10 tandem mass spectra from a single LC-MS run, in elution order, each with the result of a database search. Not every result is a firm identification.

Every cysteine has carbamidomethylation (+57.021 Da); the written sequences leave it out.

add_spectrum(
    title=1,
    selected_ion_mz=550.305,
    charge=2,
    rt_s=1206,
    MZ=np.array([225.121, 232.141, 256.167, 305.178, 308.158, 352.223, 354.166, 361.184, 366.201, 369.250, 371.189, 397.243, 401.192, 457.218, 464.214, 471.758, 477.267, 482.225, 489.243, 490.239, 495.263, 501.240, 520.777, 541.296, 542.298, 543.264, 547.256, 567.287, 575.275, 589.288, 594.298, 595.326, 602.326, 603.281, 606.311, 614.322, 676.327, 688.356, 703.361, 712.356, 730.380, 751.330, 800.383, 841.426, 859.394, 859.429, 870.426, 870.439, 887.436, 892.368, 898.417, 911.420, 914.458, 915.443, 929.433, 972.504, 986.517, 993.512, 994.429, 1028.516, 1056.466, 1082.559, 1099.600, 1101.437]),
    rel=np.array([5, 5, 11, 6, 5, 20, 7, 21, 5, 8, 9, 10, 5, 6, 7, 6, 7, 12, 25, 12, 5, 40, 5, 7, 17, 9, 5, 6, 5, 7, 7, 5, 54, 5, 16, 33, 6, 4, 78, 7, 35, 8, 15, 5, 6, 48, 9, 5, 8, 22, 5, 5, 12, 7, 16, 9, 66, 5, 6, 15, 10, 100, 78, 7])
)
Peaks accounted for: {"y3 +TGK": 305.178, "y5 +TA": 477.267, "y6 +E": 606.311, "y7 +P": 703.361, "y9 +T(-18.01)T": 887.436, "y10 +V": 986.517, "b4": 397.243, "y6-NH3": 589.288, "y9-NH3": 870.426, "a4": 369.250, "prec-H2O++": 541.296, "prec": 1099.600}
Sequence: LVT(-18.01)TPETATGK, probability 0.45 or LVTT(-18.01)PETATGK, probability 0.45
Too few site-determining ions to place the modification firmly.
From protein: Protease II PtrB (ptrB, A0A0H3C724)
Location: 339-349

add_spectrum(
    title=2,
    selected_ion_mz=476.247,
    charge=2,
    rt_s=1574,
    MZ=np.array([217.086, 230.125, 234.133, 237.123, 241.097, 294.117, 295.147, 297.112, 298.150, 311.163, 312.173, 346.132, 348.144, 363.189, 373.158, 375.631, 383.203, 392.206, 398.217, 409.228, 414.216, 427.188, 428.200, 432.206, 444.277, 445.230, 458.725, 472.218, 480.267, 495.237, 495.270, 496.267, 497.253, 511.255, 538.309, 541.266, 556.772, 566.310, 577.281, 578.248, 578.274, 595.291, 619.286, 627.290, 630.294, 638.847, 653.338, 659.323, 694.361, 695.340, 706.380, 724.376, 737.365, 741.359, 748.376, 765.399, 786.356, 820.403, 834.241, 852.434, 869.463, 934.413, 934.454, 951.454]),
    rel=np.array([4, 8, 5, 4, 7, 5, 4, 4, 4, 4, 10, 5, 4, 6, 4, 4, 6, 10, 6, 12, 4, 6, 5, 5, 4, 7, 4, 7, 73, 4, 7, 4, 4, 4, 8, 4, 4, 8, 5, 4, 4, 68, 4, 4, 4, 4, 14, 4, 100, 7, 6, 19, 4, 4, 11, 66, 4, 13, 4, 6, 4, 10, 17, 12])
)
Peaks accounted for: {"y3 +PHR": 409.228, "y4 +A": 480.267, "y5 +D": 595.291, "y5++": 298.150, "y6 +V": 694.361, "y7 +A": 765.399, "y7++": 383.203, "b4": 472.218, "y2-NH3": 295.147, "y3-NH3": 392.206, "y5-H2O": 577.281, "y7-NH3": 748.376, "a2": 230.125}
Sequence: WAVDAPHR, probability 0.90
Theoretical neutral mass: 950.4722 Da
From protein: Ribosomal silencing factor RsfS (rsfS, A0A0H3CCI2)
Location: 132-139
Order not fixed by the main ion series: P6-R8

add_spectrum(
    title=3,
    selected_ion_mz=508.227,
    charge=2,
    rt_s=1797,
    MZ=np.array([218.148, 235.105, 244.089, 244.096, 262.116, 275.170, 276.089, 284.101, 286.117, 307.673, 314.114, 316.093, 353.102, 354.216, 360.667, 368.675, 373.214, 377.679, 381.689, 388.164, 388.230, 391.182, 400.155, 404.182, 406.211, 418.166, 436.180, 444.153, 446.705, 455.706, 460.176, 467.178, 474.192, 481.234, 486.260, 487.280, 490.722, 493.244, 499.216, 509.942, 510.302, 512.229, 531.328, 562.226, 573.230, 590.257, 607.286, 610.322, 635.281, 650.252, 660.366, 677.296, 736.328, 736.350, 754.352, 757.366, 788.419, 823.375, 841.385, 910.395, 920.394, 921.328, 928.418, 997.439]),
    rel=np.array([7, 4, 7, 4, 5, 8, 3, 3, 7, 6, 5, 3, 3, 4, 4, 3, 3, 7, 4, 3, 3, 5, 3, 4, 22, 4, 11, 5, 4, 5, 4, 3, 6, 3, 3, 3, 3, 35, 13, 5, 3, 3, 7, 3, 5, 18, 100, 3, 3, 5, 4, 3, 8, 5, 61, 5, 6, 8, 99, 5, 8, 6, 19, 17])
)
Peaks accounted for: {"y2 +AK": 218.148, "y3 +G": 275.170, "y4 +M": 406.211, "y5 +S": 493.244, "y6 +N": 607.286, "y7 +F": 754.352, "y7++": 377.679, "y8 +S": 841.385, "y9 +S": 928.418, "y6-NH3": 590.257, "y7-H2O": 736.350, "y7-H2O++": 368.675, "y8-H2O": 823.375, "y9-H2O++": 455.706, "internal SF": 235.105, "internal FN": 262.116, "internal SSFN": 436.180}
Sequence: SSSFNSMGAK, probability 0.99
Theoretical neutral mass: 1014.4440 Da
From protein: Outer membrane protein assembly factor BamA (bamA, A0A0H3C9L0)
Location: 676-685
Order not fixed by the main ion series: A9-K10

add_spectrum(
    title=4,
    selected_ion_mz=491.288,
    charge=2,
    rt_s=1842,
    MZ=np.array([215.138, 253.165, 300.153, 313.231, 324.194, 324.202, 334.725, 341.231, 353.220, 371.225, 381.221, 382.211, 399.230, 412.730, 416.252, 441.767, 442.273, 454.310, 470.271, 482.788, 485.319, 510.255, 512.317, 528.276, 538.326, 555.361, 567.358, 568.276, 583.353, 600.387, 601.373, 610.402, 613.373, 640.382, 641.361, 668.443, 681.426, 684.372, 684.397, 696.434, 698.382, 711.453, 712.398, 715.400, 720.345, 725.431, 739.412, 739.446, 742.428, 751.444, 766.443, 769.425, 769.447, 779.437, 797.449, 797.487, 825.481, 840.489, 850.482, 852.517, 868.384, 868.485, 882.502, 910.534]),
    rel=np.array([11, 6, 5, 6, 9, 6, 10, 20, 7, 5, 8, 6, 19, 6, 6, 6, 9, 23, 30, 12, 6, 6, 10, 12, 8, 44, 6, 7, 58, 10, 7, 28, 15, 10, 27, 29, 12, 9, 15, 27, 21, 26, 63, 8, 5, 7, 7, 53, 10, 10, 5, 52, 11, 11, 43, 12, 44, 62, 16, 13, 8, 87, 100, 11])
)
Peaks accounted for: none made
Sequence: unidentified

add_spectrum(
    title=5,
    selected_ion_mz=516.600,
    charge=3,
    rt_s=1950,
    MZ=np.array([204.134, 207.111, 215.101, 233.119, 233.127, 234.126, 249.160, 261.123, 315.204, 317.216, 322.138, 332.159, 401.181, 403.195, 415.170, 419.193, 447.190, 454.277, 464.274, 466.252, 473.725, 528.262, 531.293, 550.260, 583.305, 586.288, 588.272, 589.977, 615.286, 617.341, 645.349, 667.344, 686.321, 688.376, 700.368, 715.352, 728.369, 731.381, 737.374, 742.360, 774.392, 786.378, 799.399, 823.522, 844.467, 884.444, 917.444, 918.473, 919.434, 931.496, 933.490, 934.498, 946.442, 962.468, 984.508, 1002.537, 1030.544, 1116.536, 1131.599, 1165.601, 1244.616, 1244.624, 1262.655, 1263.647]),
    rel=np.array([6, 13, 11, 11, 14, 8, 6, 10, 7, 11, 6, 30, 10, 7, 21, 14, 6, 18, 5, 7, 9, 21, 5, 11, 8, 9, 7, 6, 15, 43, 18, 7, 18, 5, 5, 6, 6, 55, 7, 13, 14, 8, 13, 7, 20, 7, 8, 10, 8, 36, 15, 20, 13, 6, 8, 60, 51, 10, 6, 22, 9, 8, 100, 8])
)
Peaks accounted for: {"y2 +GK": 204.134, "y3 +I": 317.216, "y4 +H": 454.277, "y5 +Y": 617.341, "y6 +N": 731.381, "y7 +I": 844.467, "y8 +S": 931.496, "y8++": 466.252, "y9 +A": 1002.537, "y10 +Y": 1165.601, "y10++": 583.305, "y11 +P": 1262.655, "y12++ +A": 667.344, "b2 +VD": 215.101, "y9-H2O": 984.508, "y11-H2O": 1244.624, "b7-H2O": 686.321, "b8-H2O": 799.399, "prec++": 774.392, "internal PY-CO": 233.127, "internal PY": 261.123, "internal YAS": 322.138, "internal APY": 332.159, "internal APYA": 403.195, "internal NYH": 415.170, "internal PYAS": 419.193, "internal DAPY": 447.190, "y11 M+1": 1263.647}
Sequence: VDAPYASINYHIGK, probability 0.50 or VDAPYASLNYHIGK, probability 0.50
Leucine and isoleucine cannot be told apart here.

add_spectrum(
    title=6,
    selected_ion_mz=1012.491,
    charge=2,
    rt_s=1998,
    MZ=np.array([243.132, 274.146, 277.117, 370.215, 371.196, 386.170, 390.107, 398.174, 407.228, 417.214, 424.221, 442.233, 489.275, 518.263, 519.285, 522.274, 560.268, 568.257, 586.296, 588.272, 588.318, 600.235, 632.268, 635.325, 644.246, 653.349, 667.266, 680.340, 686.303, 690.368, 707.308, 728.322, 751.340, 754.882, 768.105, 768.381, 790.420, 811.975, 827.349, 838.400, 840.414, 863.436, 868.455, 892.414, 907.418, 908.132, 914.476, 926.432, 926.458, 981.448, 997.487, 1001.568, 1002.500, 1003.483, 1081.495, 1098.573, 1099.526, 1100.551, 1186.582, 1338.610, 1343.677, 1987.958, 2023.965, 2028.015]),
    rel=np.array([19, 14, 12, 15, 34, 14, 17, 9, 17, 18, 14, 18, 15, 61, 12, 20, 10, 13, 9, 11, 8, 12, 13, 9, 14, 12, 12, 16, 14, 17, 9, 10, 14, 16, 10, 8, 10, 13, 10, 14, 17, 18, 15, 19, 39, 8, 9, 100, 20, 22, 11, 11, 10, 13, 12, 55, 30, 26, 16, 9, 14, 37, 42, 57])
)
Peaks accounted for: {"y3 +PYK": 407.228, "y7": 790.420, "y10 +PPN": 1098.573, "y13 +SAS": 1343.677, "b2 +LQ(+0.98)": 243.132, "b3 +Q": 371.196, "b4 +F": 518.263, "b8": 926.432, "b6-NH3": 751.340, "prec-H2O++": 1003.483, "internal FYS": 398.174}
Sequence: LQ(+0.98)QFYSASPPNTPANPYK, probability 0.45

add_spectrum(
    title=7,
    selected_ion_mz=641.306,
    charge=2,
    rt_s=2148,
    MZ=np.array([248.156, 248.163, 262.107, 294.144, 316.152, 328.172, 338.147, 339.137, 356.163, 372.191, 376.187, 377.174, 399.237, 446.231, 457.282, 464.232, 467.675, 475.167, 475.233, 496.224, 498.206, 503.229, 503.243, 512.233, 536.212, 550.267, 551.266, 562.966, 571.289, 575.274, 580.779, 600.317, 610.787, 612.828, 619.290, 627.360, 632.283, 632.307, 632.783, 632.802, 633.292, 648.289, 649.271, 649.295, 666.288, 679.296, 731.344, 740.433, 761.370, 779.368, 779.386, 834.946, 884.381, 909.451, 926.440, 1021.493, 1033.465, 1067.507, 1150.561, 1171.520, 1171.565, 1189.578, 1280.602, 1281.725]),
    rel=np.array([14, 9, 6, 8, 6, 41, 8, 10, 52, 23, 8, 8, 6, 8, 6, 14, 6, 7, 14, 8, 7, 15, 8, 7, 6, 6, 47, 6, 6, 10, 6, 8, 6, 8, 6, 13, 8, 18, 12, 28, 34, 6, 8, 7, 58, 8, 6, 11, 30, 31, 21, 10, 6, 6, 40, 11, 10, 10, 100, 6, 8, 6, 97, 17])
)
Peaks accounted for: {"y2 +TK": 248.163, "y4 +TD": 464.232, "y5 +S": 551.266, "y6 +D": 666.288, "y7 +L": 779.386, "y8 +F": 926.440, "y10 +Q(-17.03)I": 1150.561, "b3 +MQ(-17.03)I": 356.163, "b4 +F": 503.229, "b6 +LD": 731.344, "y4-H2O": 446.231, "y6-H2O": 648.289, "y6-NH3": 649.271, "y7-H2O": 761.370, "b3-H2O": 338.147, "b3-NH3": 339.137, "a3": 328.172, "a4": 475.233, "prec-H2O++": 632.307, "prec-NH3++": 632.783, "internal LDS": 316.152, "internal Q(-17.03)IF": 372.191, "internal FLD": 376.187}
Sequence: MQ(-17.03)IFLDSTDTK, probability 0.70

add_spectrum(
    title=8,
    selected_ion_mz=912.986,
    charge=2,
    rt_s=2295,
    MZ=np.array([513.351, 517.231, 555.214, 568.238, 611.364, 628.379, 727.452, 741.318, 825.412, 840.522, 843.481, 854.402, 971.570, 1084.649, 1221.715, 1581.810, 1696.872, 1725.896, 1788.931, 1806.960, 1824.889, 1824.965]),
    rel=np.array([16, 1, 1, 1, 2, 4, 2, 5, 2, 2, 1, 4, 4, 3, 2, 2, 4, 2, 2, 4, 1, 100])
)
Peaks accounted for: {"y4": 513.351, "y5 +D": 628.379, "y6 +V": 727.452, "y8 +ML": 971.570, "y9 +L": 1084.649, "y10 +H": 1221.715, "y10++": 611.364, "y16": 1725.896, "b6": 517.231, "b8 +SH": 741.318, "b9 +L": 854.402, "b15": 1581.810, "prec": 1824.965}
Sequence: VSGGTDSHLMLVDLRPK, probability 0.99
Theoretical neutral mass: 1823.9564 Da
From protein: Serine hydroxymethyltransferase (glyA, Q9A8J6)
Location: 316-332
Order not fixed by the main ion series: S2-D6, M10-L11, L14-R15, P16-K17

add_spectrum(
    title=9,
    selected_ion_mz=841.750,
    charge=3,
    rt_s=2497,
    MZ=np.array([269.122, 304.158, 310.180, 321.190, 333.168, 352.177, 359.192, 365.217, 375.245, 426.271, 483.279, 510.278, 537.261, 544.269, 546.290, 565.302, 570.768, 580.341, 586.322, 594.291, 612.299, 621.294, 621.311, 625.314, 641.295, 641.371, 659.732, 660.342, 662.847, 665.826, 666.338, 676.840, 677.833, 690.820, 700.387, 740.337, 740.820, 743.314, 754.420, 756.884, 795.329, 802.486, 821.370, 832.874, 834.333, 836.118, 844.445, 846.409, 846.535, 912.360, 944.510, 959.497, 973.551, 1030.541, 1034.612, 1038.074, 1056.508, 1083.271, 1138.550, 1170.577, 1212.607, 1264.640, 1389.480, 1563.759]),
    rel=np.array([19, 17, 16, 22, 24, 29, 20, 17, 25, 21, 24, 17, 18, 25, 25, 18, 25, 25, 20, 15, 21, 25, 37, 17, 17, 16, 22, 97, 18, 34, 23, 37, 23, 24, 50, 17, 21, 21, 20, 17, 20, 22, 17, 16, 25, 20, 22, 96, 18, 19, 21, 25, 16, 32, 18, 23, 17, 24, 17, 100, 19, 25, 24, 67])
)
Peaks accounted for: {"y2 +ER": 304.158, "y4 +LE": 546.290, "y5 +N": 660.342, "y6 +W": 846.409, "y7 +L": 959.497, "y8 +A": 1030.541, "y10 +AY": 1264.640, "b11++": 544.269, "b14++ +TAA": 665.826, "b12-H2O": 1170.577, "b13-H2O++": 621.311}
Sequence: KGVLVSN(+0.98)SDGETAAYALWNLEER, probability 0.70

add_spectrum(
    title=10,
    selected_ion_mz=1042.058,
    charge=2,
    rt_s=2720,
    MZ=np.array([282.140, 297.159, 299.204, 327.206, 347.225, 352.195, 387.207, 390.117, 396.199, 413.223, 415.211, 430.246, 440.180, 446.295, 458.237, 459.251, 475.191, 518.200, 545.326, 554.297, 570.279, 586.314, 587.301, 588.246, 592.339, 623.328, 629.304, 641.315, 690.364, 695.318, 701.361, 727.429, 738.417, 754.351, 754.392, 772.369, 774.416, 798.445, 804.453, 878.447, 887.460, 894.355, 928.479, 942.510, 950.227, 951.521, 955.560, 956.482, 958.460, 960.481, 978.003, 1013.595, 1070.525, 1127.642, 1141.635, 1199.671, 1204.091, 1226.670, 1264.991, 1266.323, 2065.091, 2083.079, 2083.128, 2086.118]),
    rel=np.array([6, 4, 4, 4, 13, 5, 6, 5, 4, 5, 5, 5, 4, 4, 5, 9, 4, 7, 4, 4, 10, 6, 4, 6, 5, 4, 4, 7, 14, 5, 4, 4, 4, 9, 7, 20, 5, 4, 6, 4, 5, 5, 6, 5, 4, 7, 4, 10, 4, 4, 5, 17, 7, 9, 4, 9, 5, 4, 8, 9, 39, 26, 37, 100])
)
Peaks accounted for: {"y3 +SLK": 347.225, "y4 +V": 446.295, "y6 +DE": 690.364, "y9 +PLL": 1013.595, "y10 +N": 1127.642, "b4": 387.207, "b5 +A": 458.237, "b8 +QN(+0.98)A": 772.369, "b10 +IA": 956.482, "b11 +N": 1070.525, "b8-H2O": 754.351, "a5": 430.246}
Sequence: ALMAAQN(+0.98)AIANPLLDEVSLK, probability 0.45 or ALMAAQ(+0.98)NAIANPLLDEVSLK, probability 0.45
Too few site-determining ions to place the modification firmly.
From protein: Cell division protein FtsZ (ftsZ, B8H080)
Location: 240-259

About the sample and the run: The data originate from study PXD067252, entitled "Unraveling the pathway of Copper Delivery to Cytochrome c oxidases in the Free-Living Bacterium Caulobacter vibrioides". Taxon: Caulobacter vibrioides NA1000. Experimental condition: strain: NA1000; material: whole cells. Proteolysis was carried out with trypsin. Instrument = timsTOF Pro.